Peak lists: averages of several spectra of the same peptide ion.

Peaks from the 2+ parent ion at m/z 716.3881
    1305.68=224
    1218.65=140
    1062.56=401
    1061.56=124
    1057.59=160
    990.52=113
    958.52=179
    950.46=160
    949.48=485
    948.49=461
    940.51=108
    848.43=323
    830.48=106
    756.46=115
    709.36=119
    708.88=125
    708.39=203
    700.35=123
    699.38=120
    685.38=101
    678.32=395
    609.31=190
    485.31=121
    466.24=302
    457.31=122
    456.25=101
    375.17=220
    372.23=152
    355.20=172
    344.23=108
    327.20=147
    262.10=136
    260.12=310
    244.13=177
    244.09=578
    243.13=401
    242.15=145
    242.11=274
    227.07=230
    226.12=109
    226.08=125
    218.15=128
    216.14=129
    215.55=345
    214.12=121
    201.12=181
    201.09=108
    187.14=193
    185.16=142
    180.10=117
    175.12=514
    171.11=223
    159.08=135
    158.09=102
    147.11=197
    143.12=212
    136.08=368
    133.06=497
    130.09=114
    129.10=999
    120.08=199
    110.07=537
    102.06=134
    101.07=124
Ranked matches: {"TGTLTQDKIVLEN": "99%"}
Modifications: none
Formula: C61H106N16O23
Backbone bonds with an ion: 6 of 12
From protein: Magnesium-transporting ATPase, P-type 1 (mgtA, P0ABB8)
Protein positions: 375-387
Stretches of unproven order: T1-G2, L4-I9
Annotation:
m/z 133.06: y1
m/z 262.10: y2
m/z 159.08: b2
m/z 260.12: b3
m/z 958.52: b9
m/z 1057.59: b10
m/z 244.09: y2-H2O
m/z 242.11: b3-H2O
m/z 355.20: b4-H2O
m/z 456.25: b5-H2O
m/z 940.51: b9-H2O
m/z 101.07: imm Q
m/z 102.06: imm E

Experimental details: Source species: Escherichia coli. MS/MS fragmentation: HCD.